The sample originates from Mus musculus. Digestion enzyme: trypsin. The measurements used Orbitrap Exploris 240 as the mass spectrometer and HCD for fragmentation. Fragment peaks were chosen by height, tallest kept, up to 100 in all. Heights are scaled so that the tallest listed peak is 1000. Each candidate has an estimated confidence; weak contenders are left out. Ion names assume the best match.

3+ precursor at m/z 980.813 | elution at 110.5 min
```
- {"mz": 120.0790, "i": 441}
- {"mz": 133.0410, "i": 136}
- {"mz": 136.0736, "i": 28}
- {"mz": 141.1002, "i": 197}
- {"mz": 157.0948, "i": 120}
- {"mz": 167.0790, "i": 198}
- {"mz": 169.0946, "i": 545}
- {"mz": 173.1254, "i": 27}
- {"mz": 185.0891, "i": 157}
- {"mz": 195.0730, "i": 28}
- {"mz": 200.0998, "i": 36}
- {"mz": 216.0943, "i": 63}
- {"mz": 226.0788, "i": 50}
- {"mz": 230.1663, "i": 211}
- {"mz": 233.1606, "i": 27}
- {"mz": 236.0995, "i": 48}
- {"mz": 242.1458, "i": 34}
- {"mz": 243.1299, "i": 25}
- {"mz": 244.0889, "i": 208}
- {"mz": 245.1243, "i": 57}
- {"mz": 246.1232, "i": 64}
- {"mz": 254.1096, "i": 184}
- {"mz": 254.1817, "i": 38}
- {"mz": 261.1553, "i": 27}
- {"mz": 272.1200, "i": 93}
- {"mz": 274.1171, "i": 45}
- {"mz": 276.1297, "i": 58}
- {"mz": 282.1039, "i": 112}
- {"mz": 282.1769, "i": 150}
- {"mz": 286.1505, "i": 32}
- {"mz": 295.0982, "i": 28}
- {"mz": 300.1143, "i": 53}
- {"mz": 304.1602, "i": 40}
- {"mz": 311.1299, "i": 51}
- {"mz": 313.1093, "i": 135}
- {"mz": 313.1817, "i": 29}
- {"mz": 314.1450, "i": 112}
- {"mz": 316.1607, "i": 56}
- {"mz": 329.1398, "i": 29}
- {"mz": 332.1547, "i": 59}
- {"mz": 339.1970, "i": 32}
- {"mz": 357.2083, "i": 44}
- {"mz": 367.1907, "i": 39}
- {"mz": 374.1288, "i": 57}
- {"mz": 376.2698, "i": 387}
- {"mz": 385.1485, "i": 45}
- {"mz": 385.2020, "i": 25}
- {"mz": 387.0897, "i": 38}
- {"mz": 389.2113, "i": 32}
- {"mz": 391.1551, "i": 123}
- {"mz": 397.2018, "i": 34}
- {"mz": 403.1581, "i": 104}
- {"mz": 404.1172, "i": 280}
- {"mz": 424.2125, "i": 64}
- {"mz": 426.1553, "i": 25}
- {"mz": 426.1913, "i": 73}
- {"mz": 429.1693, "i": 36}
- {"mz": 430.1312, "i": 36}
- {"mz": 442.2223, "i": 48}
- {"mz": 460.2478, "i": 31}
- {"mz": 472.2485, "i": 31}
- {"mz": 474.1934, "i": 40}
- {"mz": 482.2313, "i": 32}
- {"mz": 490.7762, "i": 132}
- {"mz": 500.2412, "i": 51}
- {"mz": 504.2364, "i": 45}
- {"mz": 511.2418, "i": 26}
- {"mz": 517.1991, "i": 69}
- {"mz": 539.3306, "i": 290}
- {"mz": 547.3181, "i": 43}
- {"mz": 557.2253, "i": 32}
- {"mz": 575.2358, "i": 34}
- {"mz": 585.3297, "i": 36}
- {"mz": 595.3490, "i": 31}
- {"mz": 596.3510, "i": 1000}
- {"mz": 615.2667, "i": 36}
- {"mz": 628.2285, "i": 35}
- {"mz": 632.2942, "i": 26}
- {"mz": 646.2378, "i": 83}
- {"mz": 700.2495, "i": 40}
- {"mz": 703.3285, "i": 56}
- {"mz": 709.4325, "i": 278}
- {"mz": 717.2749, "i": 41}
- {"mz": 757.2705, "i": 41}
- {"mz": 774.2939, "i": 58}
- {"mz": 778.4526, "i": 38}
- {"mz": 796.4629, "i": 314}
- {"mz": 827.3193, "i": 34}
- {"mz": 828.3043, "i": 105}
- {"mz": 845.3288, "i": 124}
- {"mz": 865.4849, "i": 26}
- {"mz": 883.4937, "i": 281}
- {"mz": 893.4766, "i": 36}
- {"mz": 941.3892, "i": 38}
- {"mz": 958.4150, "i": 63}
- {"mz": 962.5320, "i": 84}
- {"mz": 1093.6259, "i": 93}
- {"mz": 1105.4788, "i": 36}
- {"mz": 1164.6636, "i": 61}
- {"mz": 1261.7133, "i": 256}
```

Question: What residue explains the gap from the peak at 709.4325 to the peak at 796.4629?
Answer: The peaks are 87.0304 apart, matching serine (S) with residue mass 87.0320.

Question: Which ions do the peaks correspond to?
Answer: 376.2698 [y1 +K(+229.16)] | 539.3306 [y2 +Y] | 596.3510 [y3 +G] | 709.4325 [y4 +L] | 796.4629 [y5 +S] | 883.4937 [y6 +S] | 490.7762 [y7²⁺ +P] | 1093.6259 [y8 +L] | 547.3181 [y8²⁺] | 1164.6636 [y9 +A] | 1261.7133 [y10 +P] | 244.0889 [b2 +NE] | 404.1172 [b3 +C(+57.02)] | 517.1991 [b4 +L] | 646.2378 [b5 +E] | 717.2749 [b6 +A] | 774.2939 [b7 +G] | 845.3288 [b8 +A] | 958.4150 [b9 +L] | 1105.4788 [b10 +F] | 778.4526 [y5-H2O] | 865.4849 [y6-H2O] | 962.5320 [y7-H2O] | 226.0788 [b2-H2O] | 387.0897 [b3-NH3] | 628.2285 [b5-H2O] | 700.2495 [b6-NH3] | 757.2705 [b7-NH3] | 827.3193 [b8-H2O] | 828.3043 [b8-NH3] | 941.3892 [b9-NH3] | 216.0943 [a2] | 141.1002 [int PA-CO] | 157.0948 [int PS-CO] | 167.0790 [int PS-H2O] | 169.0946 [int PA] | 185.0891 [int PS] | 200.0998 [int AGA] | 233.1606 [int LF-CO] | 242.1458 [int GAL] | 243.1299 [int LE] | 245.1243 [int FP] | 246.1232 [int C(+57.02)L-CO] | 254.1096 [int PSS-H2O] | 261.1553 [int LF] | 272.1200 [int PSS] | 274.1171 [int C(+57.02)L] | 276.1297 [int FQ] | 282.1039 [int DPS-H2O] | 282.1769 [int PAL] | 300.1143 [int DPS] | 313.1817 [int AGAL] | 314.1450 [int PSF-H2O] | 316.1607 [int FPA] | 329.1398 [int EAGA] | 332.1547 [int PSF] | 385.1485 [int EC(+57.02)L-H2O] | 385.2020 [int LPSS] | 389.2113 [int LFQ] | 391.1551 [int FQD] | 403.1581 [int EC(+57.02)L] | 442.2223 [int PSSLG] | 460.2478 [int ALFQ] | 474.1934 [int C(+57.02)LEA] | 500.2412 [int PSFPA] | 504.2364 [int LFQD] | 120.0790 [immonium F] | 133.0410 [immonium C(cam)] | 136.0736 [immonium Y] | 230.1663 [whole tag]

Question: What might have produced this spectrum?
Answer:
- NEC(+57.02)LEAGALFQDPSFPALPSSLGYK(+229.16) [0.99]

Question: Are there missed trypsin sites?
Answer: None.

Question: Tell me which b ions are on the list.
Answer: b2, b3, b4, b5, b6, b7, b8, b9 and b10.

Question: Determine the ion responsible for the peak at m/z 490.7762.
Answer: Assignment for m/z 490.7762: y7²⁺, i.e. the last 7 residues (PSSLGYK), charge 2+.

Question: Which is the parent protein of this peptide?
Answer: Calpain-2 catalytic subunit (Capn2, O08529), residues 37 to 61.